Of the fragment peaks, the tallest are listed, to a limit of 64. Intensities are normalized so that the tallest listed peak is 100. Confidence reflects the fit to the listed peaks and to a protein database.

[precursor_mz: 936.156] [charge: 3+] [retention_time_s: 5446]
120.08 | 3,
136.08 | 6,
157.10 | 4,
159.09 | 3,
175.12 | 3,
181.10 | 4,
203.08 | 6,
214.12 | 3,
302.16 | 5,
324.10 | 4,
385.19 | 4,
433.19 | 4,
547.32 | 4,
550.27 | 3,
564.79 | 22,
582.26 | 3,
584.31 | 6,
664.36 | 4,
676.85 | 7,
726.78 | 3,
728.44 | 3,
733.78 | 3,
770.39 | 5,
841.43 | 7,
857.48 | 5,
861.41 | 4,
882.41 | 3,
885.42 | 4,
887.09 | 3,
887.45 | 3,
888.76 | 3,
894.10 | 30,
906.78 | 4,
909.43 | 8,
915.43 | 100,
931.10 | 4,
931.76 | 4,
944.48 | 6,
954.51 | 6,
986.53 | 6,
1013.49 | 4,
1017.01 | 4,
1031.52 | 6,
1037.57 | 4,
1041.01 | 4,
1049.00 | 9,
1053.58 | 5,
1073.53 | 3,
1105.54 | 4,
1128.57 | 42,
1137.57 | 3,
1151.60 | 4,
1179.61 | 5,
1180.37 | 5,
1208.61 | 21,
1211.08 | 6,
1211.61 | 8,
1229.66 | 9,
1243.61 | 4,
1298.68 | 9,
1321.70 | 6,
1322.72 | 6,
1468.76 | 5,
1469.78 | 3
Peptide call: VGEQGLWALVNNAGVGLPSGPNEWLTK (good, 90%)
Modifications: none | Formula: C127H196N34O38 | Calculated mass: 2805.4450 Da | Explained intensity: 28% | Backbone bonds with an ion: 12 of 26 | Source protein: Short-chain dehydrogenase/reductase family 9C member 7 (SDR9C7, Q8NEX9) | Protein positions: 97-123 | Measured neutral mass: 2805.446 Da | Stretches of unproven order: V1-G2, E3-L6, N11-V15, G16-L17, P21-E23, W24-K27
Annotated peaks: 157.10: b2 | 159.09: imm(W) | 214.12: internal GVG | 547.32: y4 | 564.79: y10(2+) | 582.26: internal PSGPNE | 584.31: b6 | 770.39: b7 | 841.43: b8 | 887.45: y7 | 944.48: y8 | 954.51: b9 | 1013.49: y9-H2O | 1031.52: y9 | 1053.58: b10 | 1128.57: y10 | 1298.68: y12

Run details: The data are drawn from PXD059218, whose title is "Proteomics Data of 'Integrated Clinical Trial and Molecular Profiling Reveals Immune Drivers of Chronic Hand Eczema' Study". Sample organism: Homo sapiens. The sample: material: skin. Proteins were proteolysed with trypsin. Instrument and fragmentation method: Orbitrap Exploris 480, HCD.